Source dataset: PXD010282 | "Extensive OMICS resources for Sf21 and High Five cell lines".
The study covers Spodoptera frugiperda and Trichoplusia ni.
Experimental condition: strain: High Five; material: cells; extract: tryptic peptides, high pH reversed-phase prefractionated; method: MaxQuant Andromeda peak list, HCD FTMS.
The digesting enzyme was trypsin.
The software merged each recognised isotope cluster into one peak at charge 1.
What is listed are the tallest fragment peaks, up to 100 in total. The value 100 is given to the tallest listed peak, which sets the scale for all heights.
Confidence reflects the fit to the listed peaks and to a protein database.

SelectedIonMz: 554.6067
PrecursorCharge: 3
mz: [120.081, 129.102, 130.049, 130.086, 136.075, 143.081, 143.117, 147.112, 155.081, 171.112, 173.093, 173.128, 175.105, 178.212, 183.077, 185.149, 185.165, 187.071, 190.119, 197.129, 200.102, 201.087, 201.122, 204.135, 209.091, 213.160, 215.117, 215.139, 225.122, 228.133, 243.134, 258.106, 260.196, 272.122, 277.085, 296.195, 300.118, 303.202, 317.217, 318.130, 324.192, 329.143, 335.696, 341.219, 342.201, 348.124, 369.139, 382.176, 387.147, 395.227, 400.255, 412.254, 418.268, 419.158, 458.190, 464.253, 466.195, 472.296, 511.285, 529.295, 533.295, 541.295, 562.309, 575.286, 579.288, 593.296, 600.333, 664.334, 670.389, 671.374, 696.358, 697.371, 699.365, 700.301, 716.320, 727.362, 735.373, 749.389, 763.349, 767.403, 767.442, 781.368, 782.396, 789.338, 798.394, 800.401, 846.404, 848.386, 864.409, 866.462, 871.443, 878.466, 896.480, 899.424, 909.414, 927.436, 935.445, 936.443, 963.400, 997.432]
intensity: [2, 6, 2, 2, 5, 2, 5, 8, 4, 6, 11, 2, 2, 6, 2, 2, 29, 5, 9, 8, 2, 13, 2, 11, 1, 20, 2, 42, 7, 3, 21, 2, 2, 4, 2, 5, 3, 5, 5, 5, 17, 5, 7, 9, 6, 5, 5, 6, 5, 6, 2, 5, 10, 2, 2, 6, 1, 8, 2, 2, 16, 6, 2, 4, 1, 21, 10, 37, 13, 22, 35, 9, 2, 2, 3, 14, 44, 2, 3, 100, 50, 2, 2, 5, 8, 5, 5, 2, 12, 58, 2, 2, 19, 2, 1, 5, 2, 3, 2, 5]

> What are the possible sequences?
IVQAEGEAEAAEM(ox)LGK
Certainty: secure, 99%

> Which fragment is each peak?
147.11 (y1 +K), 204.14 (y2 +G), 317.22 (y3 +L), 464.25 (y4 +M(ox)), 593.30 (y5 +E), 664.33 (y6 +A), 735.37 (y7 +A), 864.41 (y8 +E), 935.45 (y9 +A), 213.16 (b2 +IV), 341.22 (b3 +Q), 412.25 (b4 +A), 541.30 (b5 +E), 727.36 (b7 +GE), 798.39 (b8 +A), 927.44 (b9 +E), 129.10 (y1-H2O), 130.09 (y1-NH3), 400.26 (y4-CH4SO), 529.30 (y5-CH4SO), 575.29 (y5-H2O), 600.33 (y6-CH4SO), 671.37 (y7-CH4SO), 846.40 (y8-H2O), 716.32 (y14-H2O²⁺), 324.19 (b3-NH3), 395.23 (b4-NH3), 781.37 (b8-NH3), 909.41 (b9-H2O), 185.17 (a2), 699.37 (a7), 258.11 (int. AEG), 272.12 (int. AEA), 329.14 (int. QAE), 348.12 (int. AEM(ox)), 387.15 (int. AEGE), 419.16 (int. AAEM(ox)), 936.44 (y9 iso1)

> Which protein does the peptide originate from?
Prohibitin (LOC126910725, H6T598, Spodoptera frugiperda), residues 226 to 241 (shared; other genes: 2).

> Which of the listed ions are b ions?
b2, b3, b4, b5, b7, b8 and b9.

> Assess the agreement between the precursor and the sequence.
Using the theoretical m/z of 554.6065, one obtains an error of +0.3 ppm.

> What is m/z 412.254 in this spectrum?
The peak at m/z 412.254 is the ion b4, which here means the first 4 residues (IVQA), charge 1+.